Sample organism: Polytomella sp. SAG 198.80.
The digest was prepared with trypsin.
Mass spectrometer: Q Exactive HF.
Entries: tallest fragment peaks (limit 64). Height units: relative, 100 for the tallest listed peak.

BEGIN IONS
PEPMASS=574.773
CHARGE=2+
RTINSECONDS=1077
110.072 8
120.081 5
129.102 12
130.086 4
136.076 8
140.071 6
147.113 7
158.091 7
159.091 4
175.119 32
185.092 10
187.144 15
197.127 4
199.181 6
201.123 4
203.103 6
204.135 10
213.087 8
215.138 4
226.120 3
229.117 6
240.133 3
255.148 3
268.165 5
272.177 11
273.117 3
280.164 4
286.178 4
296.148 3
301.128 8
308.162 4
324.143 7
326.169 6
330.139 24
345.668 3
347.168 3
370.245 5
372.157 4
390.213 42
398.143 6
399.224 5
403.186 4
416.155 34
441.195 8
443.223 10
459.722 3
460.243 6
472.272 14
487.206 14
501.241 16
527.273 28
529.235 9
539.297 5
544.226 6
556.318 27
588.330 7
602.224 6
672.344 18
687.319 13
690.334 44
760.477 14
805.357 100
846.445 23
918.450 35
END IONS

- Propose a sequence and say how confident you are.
  ETLDYHWGK
Estimated confidence: near certain, 99%

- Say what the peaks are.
  110.072  H immonium
129.102  y_1-H2O+
130.086  y_1-NH3+
136.076  Y immonium
147.113  y_1+
159.091  W immonium
187.144  int(TL-CO)
197.127  int(TL-H2O)
201.123  int(LD-CO)
203.103  a_2+
204.135  y_2+
213.087  b_2-H2O+
215.138  int(TL)
229.117  int(LD)
296.148  int(HW-CO)
301.128  int(YH)
324.143  int(HW)
326.169  b_3-H2O+
345.668  y_5++
390.213  y_3+
403.186  y_6++
416.155  int(DYH)
441.195  b_4-H2O+
459.722  y_7++
487.206  int(YHW)
501.241  y_8-H2O++
527.273  y_4+
544.226  int(YHWG)
690.334  y_5+
805.357  y_6+
918.450  y_7+

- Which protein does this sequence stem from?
  Superoxide dismutase (PPAR00522_LOCUS9957, A0A7S0YJF9, Polytomella parva), residues 58 to 66 (other genes whose proteins hold it: 2).

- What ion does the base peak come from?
  m/z 805.357 is labelled y_6+, which refers to the last 6 residues (DYHWGK), charge 1+.

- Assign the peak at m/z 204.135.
  The peak at m/z 204.135 belongs to y_2+, i.e. the last 2 residues (GK), charge 1+.